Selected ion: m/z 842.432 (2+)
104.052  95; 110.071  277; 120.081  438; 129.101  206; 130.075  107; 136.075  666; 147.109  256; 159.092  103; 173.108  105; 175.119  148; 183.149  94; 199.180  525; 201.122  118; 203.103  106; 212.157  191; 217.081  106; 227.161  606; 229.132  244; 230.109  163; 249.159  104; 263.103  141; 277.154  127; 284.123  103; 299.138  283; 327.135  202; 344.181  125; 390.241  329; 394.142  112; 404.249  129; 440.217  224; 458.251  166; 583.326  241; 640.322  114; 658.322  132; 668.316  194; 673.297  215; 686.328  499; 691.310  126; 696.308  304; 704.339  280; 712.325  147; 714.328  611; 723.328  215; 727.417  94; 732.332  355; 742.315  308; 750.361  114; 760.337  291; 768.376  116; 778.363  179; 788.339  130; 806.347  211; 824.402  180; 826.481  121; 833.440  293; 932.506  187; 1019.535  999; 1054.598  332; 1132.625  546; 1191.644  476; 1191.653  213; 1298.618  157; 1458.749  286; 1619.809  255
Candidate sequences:
1. FDMVHDLVLYLYR (very high, 99%)
Modified residues: none
Molecular formula: C80H118N18O20S
Share of listed intensity explained: 17%
Bonds covered: 7 of 12
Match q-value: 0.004
Assigned peaks:
175.119 → y1
727.417 → y5
826.481 → y6
1054.598 → y8
1191.653 → y9
263.103 → b2
394.142 → b3
104.052 → immonium M
110.071 → immonium H
120.081 → immonium F
136.075 → immonium Y

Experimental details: Protein cleavage by trypsin.